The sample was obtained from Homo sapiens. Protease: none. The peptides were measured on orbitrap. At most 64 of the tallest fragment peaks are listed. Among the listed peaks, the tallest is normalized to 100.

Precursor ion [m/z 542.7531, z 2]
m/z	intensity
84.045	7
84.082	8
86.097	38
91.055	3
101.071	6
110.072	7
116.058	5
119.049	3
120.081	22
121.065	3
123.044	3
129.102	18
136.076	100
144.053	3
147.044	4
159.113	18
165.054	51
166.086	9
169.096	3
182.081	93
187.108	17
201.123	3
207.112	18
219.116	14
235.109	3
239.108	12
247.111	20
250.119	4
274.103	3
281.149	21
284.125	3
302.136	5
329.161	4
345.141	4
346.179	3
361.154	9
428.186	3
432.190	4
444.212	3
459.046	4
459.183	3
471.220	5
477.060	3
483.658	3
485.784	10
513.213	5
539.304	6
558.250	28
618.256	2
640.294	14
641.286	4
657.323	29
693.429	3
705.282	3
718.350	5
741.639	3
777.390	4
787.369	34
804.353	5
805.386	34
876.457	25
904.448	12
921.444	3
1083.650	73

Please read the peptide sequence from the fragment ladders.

Charge 2+ and m/z 542.7531 put the neutral mass of the precursor at 1083.492 Da.

From a start of water plus a proton (19.018), the y ions read from the C-terminal end:
y1 182.081: +163.063 = Y
y2 281.149: +99.068 = V
y3 428.186: +147.037 = M(+15.99)
y5 641.286: +213.100 = possibly N + V (order not shown)
Intact peptide (MH+) less the final y ion: 443.21 = a gap, left open

Series: b; read from: N-terminus; start: a proton (1.007):
b2 187.108: +186.101 = possibly S + V (order not shown)
b3 302.136: +115.028 = D
b5 444.212: +142.076 = maybe A + A
b6 558.250: +114.038 = N
b7 657.323: +99.073 = V
b8 804.353: +147.030 = M(+15.99)
Last b -> MH+ - H2O (whole peptide): 262.14 = possibly V + Y (order not shown)

Result: <gap 186.101>D<gap 142.076>NVM[+15.9949]VY, incomplete where a mass is shown.

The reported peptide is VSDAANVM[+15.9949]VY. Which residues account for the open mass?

VS accounts for the 186.101 gap (calc. 186.100).
AA accounts for the 142.076 gap (calc. 142.074).
Its calculated mass is 1083.491 Da, and the precursor gives 1083.492.

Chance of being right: 99%
Ion assignments: Imm-Y = 136.076; a2 = 159.113; b2-H2O = 169.096; y1 = 182.081; b2 = 187.108; internal SDA = 274.103; y2 = 281.149; b3-H2O = 284.125; b3 = 302.136; internal SDAA = 345.141; internal VM[+15.9949]V = 346.179; internal NVM[+15.9949] = 361.154; y3 = 428.186; internal ANVM[+15.9949] = 432.190; b5 = 444.212; b6 = 558.250; b7-NH3 = 640.294; y5 = 641.286; b7 = 657.323; b8 = 804.353